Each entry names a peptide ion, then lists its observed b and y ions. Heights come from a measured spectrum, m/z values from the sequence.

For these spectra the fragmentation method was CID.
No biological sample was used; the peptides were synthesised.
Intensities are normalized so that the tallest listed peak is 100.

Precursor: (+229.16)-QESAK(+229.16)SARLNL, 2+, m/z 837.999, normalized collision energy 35
(358.229, 10) [b1]
(359.229, 4) [y3]
(487.271, 18) [b2]
(501.803, 3) [b5++]
(515.330, 5) [y4]
(515.832, 3) [y7++]
(545.319, 4) [b6++]
(551.351, 3) [y8++]
(574.303, 4) [b3]
(580.837, 6) [b7++]
(586.367, 9) [y5]
(594.867, 11) [y9++]
(645.341, 9) [b4]
(658.888, 47) [b8++]
(673.399, 15) [y6]
(715.430, 13) [b9++]
(772.451, 100) [b10++]
(1002.598, 8) [b5]
(1030.657, 5) [y7]
(1089.630, 4) [b6]
(1101.694, 8) [y8]
(1160.668, 4) [b7]
(1188.726, 20) [y9]
(1316.769, 1) [b8]
(1317.769, 11) [y10]
(1429.853, 2) [b9]

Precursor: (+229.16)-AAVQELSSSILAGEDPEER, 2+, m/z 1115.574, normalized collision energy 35
(372.244, 7) [b2]
(471.313, 9) [b3]
(530.257, 100) [y4]
(599.371, 8) [b4]
(645.284, 7) [y5]
(728.414, 19) [b5]
(774.326, 2) [y6]
(831.348, 15) [y7]
(841.498, 17) [b6]
(902.385, 17) [y8]
(928.530, 12) [b7]
(1015.562, 19) [b8]
(1102.594, 4) [b9]
(1128.553, 3) [y10]
(1215.678, 15) [b10]
(1302.617, 10) [y12]
(1328.762, 23) [b11]
(1389.649, 17) [y13]
(1399.799, 22) [b12]
(1456.821, 3) [b13]
(1502.733, 13) [y14]
(1585.864, 11) [b14]
(1631.776, 7) [y15]
(1700.890, 90) [b15]
(1759.834, 7) [y16]
(1858.903, 4) [y17]
(1926.986, 4) [b17]
(1929.940, 4) [y18]

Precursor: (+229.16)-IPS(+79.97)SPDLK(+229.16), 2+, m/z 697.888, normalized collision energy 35
(343.254, 100) [b1]
(376.276, 15) [y1]
(440.307, 1) [b2]
(478.239, 4) [y6++]
(489.360, 69) [y2]
(526.765, 6) [y7++]
(604.387, 45) [y3]
(607.305, 3) [b3]
(788.472, 36) [y5]
(791.390, 2) [b5]
(906.417, 20) [b6]
(955.470, 73) [y6]
(1019.501, 4) [b7]
(1052.523, 54) [y7]

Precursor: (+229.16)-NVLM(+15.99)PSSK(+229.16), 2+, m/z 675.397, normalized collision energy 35
(344.213, 18) [b1]
(376.276, 20) [y1]
(443.282, 29) [b2]
(463.308, 8) [y2]
(503.794, 5) [y7++]
(550.340, 4) [y3]
(556.366, 45) [b3]
(647.393, 100) [y4]
(703.401, 42) [b4]
(794.428, 16) [y5]
(887.486, 2) [b6]
(907.512, 18) [y6]
(974.518, 7) [b7]
(1006.580, 43) [y7]

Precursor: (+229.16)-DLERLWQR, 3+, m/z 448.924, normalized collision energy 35
(175.119, 12) [y1]
(301.674, 2) [y4++]
(303.178, 8) [y2]
(345.197, 41) [b1]
(372.216, 26) [b4++]
(379.725, 38) [y5++]
(428.758, 7) [b5++]
(444.246, 2) [y6++]
(458.281, 12) [b2]
(489.257, 24) [y3]
(500.788, 100) [y7++]
(521.798, 22) [b6++]
(585.827, 55) [b7++]
(587.324, 25) [b3]
(602.341, 17) [y4]

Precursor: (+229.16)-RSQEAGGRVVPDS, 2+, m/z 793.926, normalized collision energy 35
(536.296, 5) [b8++]
(585.831, 4) [b9++]
(635.365, 10) [b10++]
(683.891, 4) [b11++]
(729.389, 1) [y7]
(730.405, 8) [b4]
(741.405, 100) [b12++]
(786.410, 2) [y8]
(857.448, 4) [y9]
(858.463, 1) [b6]
(1201.581, 2) [y12]

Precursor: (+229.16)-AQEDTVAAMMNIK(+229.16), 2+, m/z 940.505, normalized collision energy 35
(376.276, 38) [y1]
(489.360, 25) [y2]
(603.403, 25) [y3]
(673.335, 50) [b4]
(734.443, 12) [y4]
(774.383, 25) [b5]
(865.484, 100) [y5]
(873.452, 25) [b6]
(944.489, 12) [b7]
(1007.558, 38) [y7]
(1015.526, 25) [b8]
(1146.566, 25) [b9]
(1207.674, 38) [y9]
(1322.701, 12) [y10]
(1391.650, 12) [b11]
(1504.734, 12) [b12]

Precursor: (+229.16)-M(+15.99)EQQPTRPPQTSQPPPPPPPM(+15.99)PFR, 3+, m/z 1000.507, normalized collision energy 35
(477.747, 8) [y8++]
(526.273, 31) [y9++]
(574.800, 8) [y10++]
(623.326, 54) [y11++]
(762.365, 8) [b4]
(813.909, 8) [b12++]
(877.938, 100) [b13++]
(926.465, 23) [b14++]
(942.477, 31) [y17++]
(954.487, 8) [y8]
(960.466, 8) [b6]
(974.991, 8) [b15++]
(1051.539, 15) [y9]
(1116.567, 8) [b7]
(1119.578, 15) [y20++]
(1120.570, 8) [b18++]
(1148.592, 15) [y10]
(1245.645, 46) [y11]
(1247.637, 15) [y22++]
(1754.869, 31) [b13]

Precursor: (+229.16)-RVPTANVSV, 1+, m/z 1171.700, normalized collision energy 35
(386.271, 6) [b1]
(485.340, 4) [b2]
(489.267, 8) [y5]
(582.393, 4) [b3]
(683.440, 2) [b4]
(687.367, 4) [y7]
(754.477, 2) [b5]
(786.436, 4) [y8]
(868.520, 6) [b6]
(967.589, 4) [b7]
(1054.621, 100) [b8]

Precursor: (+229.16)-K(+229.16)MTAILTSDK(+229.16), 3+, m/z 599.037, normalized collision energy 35
(188.642, 1) [y1++]
(294.218, 4) [b1++]
(359.738, 4) [b2++]
(376.276, 44) [y1]
(396.737, 2) [y5++]
(410.262, 16) [b3++]
(445.780, 41) [b4++]
(488.797, 26) [y7++]
(491.303, 16) [y2]
(502.322, 100) [b5++]
(539.321, 1) [y8++]
(558.864, 92) [b6++]
(578.335, 75) [y3]
(587.428, 25) [b1]
(609.388, 21) [b7++]
(652.904, 10) [b8++]
(679.382, 55) [y4]
(710.418, 44) [b9++]
(718.469, 3) [b2]
(792.466, 30) [y5]
(819.516, 63) [b3]
(890.553, 4) [b4]
(905.551, 8) [y6]
(976.588, 5) [y7]
(1003.637, 7) [b5]
(1077.635, 2) [y8]
(1116.722, 1) [b6]
(1208.676, 1) [y9]

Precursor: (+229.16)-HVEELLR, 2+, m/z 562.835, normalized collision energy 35
(175.119, 32) [y1]
(288.203, 6) [y2]
(362.695, 51) [b4++]
(367.229, 51) [b1]
(401.287, 81) [y3]
(419.237, 45) [b5++]
(466.298, 34) [b2]
(475.779, 7) [b6++]
(530.330, 98) [y4]
(595.340, 77) [b3]
(659.372, 33) [y5]
(724.383, 100) [b4]
(758.441, 80) [y6]
(837.467, 80) [b5]
(950.551, 73) [b6]

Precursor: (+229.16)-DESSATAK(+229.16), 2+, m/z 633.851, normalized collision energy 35
(345.197, 80) [b1]
(376.276, 80) [y1]
(447.313, 40) [y2]
(474.240, 80) [b2]
(548.361, 80) [y3]
(561.272, 60) [b3]
(619.398, 100) [y4]
(706.430, 40) [y5]
(719.341, 40) [b5]
(793.462, 100) [y6]
(820.389, 40) [b6]
(891.426, 40) [b7]
(922.504, 60) [y7]

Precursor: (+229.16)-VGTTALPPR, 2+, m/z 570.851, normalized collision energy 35
(175.119, 5) [y1]
(272.172, 3) [y2]
(327.700, 1) [y6++]
(329.239, 19) [b1]
(369.224, 25) [y3]
(386.260, 7) [b2]
(482.309, 8) [y4]
(487.308, 6) [b3]
(553.346, 10) [y5]
(588.355, 9) [b4]
(654.393, 9) [y6]
(659.393, 59) [b5]
(755.441, 8) [y7]
(772.477, 100) [b6]
(812.462, 59) [y8]
(869.529, 4) [b7]
(966.582, 3) [b8]